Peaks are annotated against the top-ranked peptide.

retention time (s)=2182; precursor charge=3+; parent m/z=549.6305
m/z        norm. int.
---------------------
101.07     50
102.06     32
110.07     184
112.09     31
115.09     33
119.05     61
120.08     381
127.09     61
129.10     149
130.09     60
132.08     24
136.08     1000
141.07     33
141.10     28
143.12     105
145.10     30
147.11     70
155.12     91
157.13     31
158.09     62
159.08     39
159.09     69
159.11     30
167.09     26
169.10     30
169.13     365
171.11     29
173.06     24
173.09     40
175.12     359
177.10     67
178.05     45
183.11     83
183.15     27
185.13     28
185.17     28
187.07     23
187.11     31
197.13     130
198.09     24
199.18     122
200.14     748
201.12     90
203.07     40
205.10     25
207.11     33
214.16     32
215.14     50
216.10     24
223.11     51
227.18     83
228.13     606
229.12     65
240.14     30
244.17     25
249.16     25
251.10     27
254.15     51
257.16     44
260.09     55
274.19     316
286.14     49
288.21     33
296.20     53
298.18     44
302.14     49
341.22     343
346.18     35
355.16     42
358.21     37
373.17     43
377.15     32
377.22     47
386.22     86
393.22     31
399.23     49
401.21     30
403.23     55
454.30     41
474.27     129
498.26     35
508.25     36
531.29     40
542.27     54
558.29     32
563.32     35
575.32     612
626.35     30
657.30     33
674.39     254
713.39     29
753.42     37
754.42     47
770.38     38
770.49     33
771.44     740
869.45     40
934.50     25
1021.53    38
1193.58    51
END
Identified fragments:
- y1 +R, 175.12
- y2 +V, 274.19
- y3 +E, 403.23
- y4 +A, 474.27
- y5 +T, 575.32
- y6 +V, 674.39
- y7 +P, 771.44
- y7^2, 386.22
- y8 +Y, 934.50
- y9 +S, 1021.53
- y11 +GD, 1193.58
- b2 +[Carbamidomethyl]-GL, 228.13
- b3 +L, 341.22
- b4 +L, 454.30
- b6 +GD, 626.35
- b7 +S, 713.39
- y1-NH3, 158.09
- y2-NH3, 257.16
- y5-NH3, 558.29
- y7-H2O, 753.42
- y7-H2O^2, 377.22
- a2, 200.14
- internal-LG-CO, 143.12
- internal-TA-CO, 145.10
- internal-PV-CO, 169.13
- internal-LG, 171.11
- internal-GD, 173.06
- internal-TA, 173.09
- internal-VT-H2O, 183.11
- internal-PV, 197.13
- internal-LL-CO, 199.18
- internal-VT, 201.12
- internal-DS, 203.07
- internal-SY-CO, 223.11
- internal-LL, 227.18
- internal-EV, 229.12
- internal-SY, 251.10
- internal-GDS, 260.09
- internal-LGD, 286.14
- internal-PVT, 298.18
- internal-TAE, 302.14
- internal-LGDS, 373.17
- internal-LLGD, 399.23
- internal-VTAE, 401.21
- internal-PVTAE, 498.26
- E immonium, 102.06
- R-NH3 immonium, 112.09
- Y immonium, 136.08
ID: [Carbamidomethyl]-GLLLGDSYPVTAEVR (medium)
Precursor neutral mass: 1645.870 Da

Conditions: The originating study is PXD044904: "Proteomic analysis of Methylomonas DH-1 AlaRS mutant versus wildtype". Taxonomy: Methylomonas sp. The sample: strain: DH-1; material: cells; medium: nitrate mineral salts medium with 20% methane. Peptides were generated by digestion with trypsin. For these measurements the instrument was Q Exactive Plus and fragmentation was done by HCD.